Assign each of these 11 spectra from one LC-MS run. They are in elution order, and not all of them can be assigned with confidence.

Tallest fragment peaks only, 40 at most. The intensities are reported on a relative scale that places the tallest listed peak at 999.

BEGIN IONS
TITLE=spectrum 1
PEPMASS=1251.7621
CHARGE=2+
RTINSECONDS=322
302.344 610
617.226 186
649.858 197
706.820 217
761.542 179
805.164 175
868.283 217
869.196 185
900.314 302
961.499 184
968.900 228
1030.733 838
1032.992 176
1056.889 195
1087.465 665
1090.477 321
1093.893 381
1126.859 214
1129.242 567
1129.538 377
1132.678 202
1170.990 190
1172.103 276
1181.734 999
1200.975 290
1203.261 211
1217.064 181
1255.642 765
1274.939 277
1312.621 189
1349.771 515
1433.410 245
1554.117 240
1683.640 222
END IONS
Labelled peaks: no ion series assigned
ID: no confident match

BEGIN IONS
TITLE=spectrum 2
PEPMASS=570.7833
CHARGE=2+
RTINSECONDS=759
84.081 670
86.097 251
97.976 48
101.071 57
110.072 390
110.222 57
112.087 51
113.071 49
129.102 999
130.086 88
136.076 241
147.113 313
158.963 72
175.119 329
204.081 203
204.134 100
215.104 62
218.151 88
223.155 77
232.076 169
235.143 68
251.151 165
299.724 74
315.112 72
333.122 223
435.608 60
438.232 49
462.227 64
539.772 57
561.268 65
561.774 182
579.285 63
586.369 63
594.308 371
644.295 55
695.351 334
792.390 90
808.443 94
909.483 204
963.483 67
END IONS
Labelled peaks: y1 +R (175.119), y5 (594.308), y6 +T (695.351), y7 +I (808.443), y8 +T (909.483), b2 +C(cam)A (232.076), b3 +T (333.122), b6 +ITP (644.295), y9-NH3 (963.483), b3-H2O (315.112), a2 (204.081), parent-H2O^2 (561.774), imm L/I (86.097), imm H (110.072), imm R-NH3 (112.087)
ID: C(cam)ATITPNHAR
Confidence: 95%
Precursor error: +1.3 ppm
Explained intensity: 44%

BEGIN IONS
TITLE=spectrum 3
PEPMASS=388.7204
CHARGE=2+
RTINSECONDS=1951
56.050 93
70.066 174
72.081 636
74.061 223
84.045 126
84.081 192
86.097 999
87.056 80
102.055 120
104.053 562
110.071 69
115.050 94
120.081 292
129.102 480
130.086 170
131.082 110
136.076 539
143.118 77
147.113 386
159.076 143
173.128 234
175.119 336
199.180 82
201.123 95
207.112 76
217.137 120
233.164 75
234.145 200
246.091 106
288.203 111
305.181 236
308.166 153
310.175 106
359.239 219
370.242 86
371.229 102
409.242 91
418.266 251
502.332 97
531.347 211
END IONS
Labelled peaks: y1 +K (147.113), y2 +S (234.145), y3 +A (305.181), y4 +I (418.266), y5 +I (531.347), b2 +GG (115.050), b3 +M (246.091), y1-H2O (129.102), y1-NH3 (130.086), y4-NH3^2 (201.123), a2 (87.056), imm K-NH3 (84.081), imm L/I (86.097), imm M (104.053)
ID: GGMIIASK
Confidence: 95%
Precursor error: +0.0 ppm
Explained intensity: 47%

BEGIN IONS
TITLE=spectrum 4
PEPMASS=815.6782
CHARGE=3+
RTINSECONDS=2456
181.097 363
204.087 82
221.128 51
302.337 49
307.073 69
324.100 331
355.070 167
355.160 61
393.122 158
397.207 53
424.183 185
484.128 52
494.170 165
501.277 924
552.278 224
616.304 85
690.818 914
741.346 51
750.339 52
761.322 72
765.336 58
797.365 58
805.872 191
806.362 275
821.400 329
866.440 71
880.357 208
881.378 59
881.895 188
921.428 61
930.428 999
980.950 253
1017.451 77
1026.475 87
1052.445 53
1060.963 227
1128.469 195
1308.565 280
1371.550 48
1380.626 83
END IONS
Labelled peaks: no ion series assigned
ID: unknown

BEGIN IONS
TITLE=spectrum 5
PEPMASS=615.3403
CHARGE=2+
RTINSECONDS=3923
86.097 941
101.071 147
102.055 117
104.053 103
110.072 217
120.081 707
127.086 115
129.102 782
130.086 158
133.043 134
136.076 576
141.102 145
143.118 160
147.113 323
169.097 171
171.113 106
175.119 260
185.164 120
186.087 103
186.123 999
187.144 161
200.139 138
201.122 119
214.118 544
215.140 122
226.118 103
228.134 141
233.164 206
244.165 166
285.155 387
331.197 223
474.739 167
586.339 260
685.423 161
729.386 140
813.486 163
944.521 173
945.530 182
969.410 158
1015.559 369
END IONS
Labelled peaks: no ion series assigned
ID: no reliable match

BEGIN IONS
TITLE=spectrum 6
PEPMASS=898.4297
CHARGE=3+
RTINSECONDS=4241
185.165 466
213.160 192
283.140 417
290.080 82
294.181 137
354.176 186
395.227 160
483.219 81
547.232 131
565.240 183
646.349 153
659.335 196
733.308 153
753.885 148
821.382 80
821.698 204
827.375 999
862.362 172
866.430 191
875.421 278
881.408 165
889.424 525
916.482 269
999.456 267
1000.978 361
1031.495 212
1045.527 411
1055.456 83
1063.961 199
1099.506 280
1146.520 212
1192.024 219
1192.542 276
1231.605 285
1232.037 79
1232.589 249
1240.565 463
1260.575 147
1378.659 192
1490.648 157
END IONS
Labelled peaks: no ion series assigned
ID: no confident match

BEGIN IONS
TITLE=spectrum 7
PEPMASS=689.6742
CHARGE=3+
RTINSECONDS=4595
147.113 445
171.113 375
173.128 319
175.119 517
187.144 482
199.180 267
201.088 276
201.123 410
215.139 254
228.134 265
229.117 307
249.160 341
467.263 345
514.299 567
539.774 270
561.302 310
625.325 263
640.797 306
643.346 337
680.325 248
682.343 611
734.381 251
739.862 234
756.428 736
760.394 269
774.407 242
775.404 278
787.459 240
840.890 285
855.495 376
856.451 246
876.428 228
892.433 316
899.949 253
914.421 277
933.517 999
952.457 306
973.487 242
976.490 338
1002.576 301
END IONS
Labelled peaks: y1 +R (175.119), y8 (933.517), y8^2 (467.263), y11^2 +TSQ (625.325), y15^2 (856.451), y16^2 +S (899.949), y4-NH3 (514.299)
ID: GGGPSYDAITSQPFGTIKDR
Confidence: 80%

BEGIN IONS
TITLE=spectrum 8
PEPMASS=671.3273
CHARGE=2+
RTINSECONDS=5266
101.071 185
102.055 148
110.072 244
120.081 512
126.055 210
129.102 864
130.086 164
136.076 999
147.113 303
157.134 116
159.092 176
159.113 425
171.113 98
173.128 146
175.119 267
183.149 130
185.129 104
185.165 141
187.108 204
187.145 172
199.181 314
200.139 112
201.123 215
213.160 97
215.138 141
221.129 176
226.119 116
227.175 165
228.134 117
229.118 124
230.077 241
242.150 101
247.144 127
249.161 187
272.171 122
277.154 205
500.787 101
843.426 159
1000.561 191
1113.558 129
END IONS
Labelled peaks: no ion series assigned
ID: not identified

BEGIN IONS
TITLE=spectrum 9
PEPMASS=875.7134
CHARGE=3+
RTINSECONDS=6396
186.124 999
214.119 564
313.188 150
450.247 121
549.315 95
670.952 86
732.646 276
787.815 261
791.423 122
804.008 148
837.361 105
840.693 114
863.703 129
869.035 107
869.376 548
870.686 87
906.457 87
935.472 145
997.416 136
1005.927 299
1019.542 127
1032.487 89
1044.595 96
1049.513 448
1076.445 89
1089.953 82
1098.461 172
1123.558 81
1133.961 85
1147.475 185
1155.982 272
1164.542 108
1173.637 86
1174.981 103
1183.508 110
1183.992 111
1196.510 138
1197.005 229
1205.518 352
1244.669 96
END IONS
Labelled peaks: no ion series assigned
ID: not identified

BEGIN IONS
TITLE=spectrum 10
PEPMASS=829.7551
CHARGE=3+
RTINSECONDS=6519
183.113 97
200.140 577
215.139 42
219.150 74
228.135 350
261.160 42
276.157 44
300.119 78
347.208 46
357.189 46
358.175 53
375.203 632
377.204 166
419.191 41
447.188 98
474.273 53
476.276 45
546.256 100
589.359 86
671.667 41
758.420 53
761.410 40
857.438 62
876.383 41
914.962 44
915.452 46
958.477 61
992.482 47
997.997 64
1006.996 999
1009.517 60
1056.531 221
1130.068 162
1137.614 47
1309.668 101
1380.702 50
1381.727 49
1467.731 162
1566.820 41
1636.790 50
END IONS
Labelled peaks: no ion series assigned
ID: not identified

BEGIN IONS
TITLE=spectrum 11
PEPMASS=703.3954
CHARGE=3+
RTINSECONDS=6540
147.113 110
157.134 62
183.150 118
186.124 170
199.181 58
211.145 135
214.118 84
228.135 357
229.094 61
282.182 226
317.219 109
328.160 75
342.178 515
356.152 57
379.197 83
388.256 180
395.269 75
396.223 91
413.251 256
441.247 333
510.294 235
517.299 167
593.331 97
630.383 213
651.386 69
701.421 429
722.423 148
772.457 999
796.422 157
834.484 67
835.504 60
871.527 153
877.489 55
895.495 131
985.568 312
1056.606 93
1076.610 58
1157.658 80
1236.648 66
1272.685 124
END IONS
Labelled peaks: no ion series assigned
ID: none found

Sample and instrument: Enzyme used for proteolysis: trypsin.